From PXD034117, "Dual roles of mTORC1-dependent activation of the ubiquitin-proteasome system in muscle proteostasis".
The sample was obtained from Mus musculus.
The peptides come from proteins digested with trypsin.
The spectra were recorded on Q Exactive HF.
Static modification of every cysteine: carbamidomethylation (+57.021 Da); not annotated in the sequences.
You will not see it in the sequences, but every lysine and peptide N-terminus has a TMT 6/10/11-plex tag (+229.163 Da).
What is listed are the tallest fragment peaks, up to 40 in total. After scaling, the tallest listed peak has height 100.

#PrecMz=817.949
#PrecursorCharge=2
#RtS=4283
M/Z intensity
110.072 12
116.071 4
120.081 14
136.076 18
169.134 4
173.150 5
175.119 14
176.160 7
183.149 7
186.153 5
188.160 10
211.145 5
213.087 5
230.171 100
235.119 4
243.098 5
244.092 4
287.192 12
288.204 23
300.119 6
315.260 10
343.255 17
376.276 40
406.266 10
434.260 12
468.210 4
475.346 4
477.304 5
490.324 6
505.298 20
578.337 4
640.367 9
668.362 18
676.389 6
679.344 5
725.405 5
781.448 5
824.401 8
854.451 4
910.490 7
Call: GFAYIEFSDK
Est. probability: 0.99
Close rivals: -
Mods: only the fixed ones
Calculated monoisotopic mass: 1633.8758 Da
Matched intensity: 61%
Cleavages seen: 8 of 9
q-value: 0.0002
Order not shown by the fragments: S8-D9
Peak annotations: 376.276 [y1 +K] | 578.337 [y3 +SD] | 725.405 [y4 +F] | 854.451 [y5 +E] | 287.192 [b1 +G] | 434.260 [b2 +F] | 505.298 [b3 +A] | 668.362 [b4 +Y] | 781.448 [b5 +I] | 910.490 [b6 +E] | 406.266 [a2] | 477.304 [a3] | 640.367 [a4] | 120.081 [imm F] | 136.076 [imm Y] | 230.171 [intact tag]